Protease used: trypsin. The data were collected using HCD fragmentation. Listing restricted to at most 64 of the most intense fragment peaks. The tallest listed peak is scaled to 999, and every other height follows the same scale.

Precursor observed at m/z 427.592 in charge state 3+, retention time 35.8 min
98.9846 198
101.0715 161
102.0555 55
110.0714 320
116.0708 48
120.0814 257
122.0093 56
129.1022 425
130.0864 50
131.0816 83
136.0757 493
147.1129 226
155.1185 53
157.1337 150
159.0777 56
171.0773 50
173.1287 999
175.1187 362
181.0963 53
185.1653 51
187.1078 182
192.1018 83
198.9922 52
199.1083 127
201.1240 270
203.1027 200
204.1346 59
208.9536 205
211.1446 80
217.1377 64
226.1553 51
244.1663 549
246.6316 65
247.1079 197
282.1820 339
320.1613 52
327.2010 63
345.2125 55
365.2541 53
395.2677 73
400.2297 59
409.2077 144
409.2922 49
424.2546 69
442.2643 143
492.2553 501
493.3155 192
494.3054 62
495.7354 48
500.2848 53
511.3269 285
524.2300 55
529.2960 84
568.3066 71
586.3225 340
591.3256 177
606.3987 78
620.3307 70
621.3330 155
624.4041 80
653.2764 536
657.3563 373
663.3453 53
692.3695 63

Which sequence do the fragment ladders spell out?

Converting the precursor at m/z 427.592 (3+) to neutral mass gives 1279.754 Da.

In the y series, reading runs from the C-terminus and begins at water plus a proton (19.018):
y1 147.1129: +128.0951 = K
y2 244.1663: +97.0534 = P
y3 345.2125: +101.0462 = T
y4 442.2643: +97.0518 = P
y5 529.2960: +87.0317 = S
y6 586.3225: +57.0265 = G
y7 657.3563: +71.0338 = A
The last y ion falls 623.41 short of MH+, which corresponds to a gap, not read here

b ladder as read from the N-terminus, with a proton (1.007) as the base:
b 327.2010: +326.1937 = a gap, not read here
b 511.3269: +184.1259 = tentatively A + L/I, order unknown
b 624.4041: +113.0772 = L/I

Putting the steps together: [gap 326.1937][gap 184.1259]LAGSPTPK. This is not a full sequence. Each L may be isoleucine.

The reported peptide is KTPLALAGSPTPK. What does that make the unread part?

KTP accounts for the 326.1937 gap (calc. 326.195).
LA accounts for the 184.1259 gap (calc. 184.121).
The peptide's calculated mass is 1279.750 Da.

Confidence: confident, 99%
Peaks accounted for:
244.17  y2
129.10  y1-H2O
657.36  y7
586.32  y6
282.18  int. PLA
511.33  b5
147.11  y1
493.32  b5-H2O
442.26  y4
529.30  y5
624.40  b6
606.40  b6-H2O
395.27  int. PLAL
568.31  y6-H2O
424.25  y4-H2O
327.20  b3
494.31  b5-NH3
345.21  y3
226.16  y2-H2O
130.09  y1-NH3